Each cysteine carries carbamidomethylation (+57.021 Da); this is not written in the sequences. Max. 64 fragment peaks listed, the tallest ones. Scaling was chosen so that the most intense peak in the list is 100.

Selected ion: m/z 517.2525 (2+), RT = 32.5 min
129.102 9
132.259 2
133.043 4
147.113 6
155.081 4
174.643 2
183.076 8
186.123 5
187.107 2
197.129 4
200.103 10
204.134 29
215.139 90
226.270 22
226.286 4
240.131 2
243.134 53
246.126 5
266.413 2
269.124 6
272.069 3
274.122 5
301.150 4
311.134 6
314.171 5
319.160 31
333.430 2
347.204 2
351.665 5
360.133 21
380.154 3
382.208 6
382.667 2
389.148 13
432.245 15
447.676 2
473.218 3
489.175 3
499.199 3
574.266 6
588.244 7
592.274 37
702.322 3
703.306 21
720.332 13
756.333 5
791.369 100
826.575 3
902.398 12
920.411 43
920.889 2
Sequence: LEAQCIDGK [almost certain]
Modified residues: only the fixed ones
Elemental formula: C42H72N12O16S
Intensity explained: 84%
Order taken from the database: none
Peak labels:
129.102 9 y1-H2O
132.259 2 ?
133.043 4 imm(C(cam))
147.113 6 y1
155.081 4 ?
174.643 2 ?
183.076 8 ?
186.123 5 y2-H2O
187.107 2 y2-NH3
197.129 4 ?
200.103 10 int. AQ
204.134 29 y2
215.139 90 a2
226.270 22 ?
226.286 4 ?
240.131 2 ?
243.134 53 b2
246.126 5 int. CI-CO
266.413 2 ?
269.124 6 ?
272.069 3 ?
274.122 5 int. CI
301.150 4 y3-H2O
311.134 6 ?
314.171 5 b3
319.160 31 y3
333.430 2 ?
347.204 2 ?
351.665 5 y6-H2O^2
360.133 21 int. AQC
380.154 3 ?
382.208 6 ?
382.667 2 ?
389.148 13 int. CID
432.245 15 y4
447.676 2 ?
473.218 3 int. AQCI
489.175 3 int. EAQC
499.199 3 ?
574.266 6 y5-H2O
588.244 7 ?
592.274 37 y5
702.322 3 y6-H2O
703.306 21 y6-NH3
720.332 13 y6
756.333 5 ?
791.369 100 y7
826.575 3 ?
902.398 12 y8-H2O
920.411 43 y8
920.889 2 ?

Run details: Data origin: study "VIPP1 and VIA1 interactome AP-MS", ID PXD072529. Species listed for the study: Synechocystis sp. PCC 6803 and Chlamydomonas reinhardtii. Experimental condition: extract: co-immunoprecipitation eluate, in-gel trypsin digest. Peptides were generated by digestion with trypsin. Acquired with HCD fragmentation.